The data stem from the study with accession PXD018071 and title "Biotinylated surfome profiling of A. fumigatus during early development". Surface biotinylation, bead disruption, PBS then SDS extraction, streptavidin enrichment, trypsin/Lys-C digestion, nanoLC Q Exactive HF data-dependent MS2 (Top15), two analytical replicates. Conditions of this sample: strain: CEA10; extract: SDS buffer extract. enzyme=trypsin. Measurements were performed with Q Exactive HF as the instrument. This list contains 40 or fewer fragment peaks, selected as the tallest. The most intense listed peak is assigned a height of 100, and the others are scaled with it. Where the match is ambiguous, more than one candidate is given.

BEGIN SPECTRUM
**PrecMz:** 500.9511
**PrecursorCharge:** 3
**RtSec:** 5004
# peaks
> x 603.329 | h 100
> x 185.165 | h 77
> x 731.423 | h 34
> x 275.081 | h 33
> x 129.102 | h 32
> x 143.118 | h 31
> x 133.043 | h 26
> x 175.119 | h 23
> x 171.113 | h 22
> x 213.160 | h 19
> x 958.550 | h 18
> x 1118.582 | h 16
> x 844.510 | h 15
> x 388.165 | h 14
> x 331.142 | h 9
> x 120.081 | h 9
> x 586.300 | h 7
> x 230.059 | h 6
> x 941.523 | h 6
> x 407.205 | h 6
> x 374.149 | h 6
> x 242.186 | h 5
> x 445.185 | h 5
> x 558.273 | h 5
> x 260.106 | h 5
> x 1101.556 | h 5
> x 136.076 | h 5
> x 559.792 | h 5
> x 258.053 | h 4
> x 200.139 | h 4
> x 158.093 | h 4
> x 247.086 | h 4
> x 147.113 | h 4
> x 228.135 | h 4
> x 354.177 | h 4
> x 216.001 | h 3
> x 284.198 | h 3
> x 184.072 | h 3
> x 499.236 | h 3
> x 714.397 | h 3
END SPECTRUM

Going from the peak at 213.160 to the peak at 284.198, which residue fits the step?
The residue matching the gap of 71.038 is alanine (A), residue mass 71.037.

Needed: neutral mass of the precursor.
1499.831 Da, from (m/z − 1.00728) × 3.

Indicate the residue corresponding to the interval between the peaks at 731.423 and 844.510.
Here the gap is 113.087, a match for leucine or isoleucine (L/I) with its residue mass of 113.084.

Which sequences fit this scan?
IVAVC[Carbamidomethyl]NLKPVTMR [near certain, 99%]

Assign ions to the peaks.
y5 (603.329) | a2 (185.165) | y6 (731.423) | int(C[Carbamidomethyl]N) (275.081) | int(VA-CO) (143.118) | imm C(cam) (133.043) | y1 (175.119) | int(VA) (171.113) | b2 (213.160) | y8 (958.550) | y9 (1118.582) | y7 (844.510) | int(C[Carbamidomethyl]NL) (388.165) | int(AVC[Carbamidomethyl]) (331.142) | y5-NH3 (586.300) | y8-NH3 (941.523) | y3 (407.205) | int(VC[Carbamidomethyl]N) (374.149) | int(LK) (242.186) | int(AVC[Carbamidomethyl]N) (445.185) | int(VC[Carbamidomethyl]) (260.106) | y9-NH3 (1101.556) | y9²⁺ (559.792) | int(NL-CO) (200.139) | y1-NH3 (158.093) | int(C[Carbamidomethyl]N-CO) (247.086) | int(NL) (228.135) | b3 (284.198) | y6-NH3 (714.397)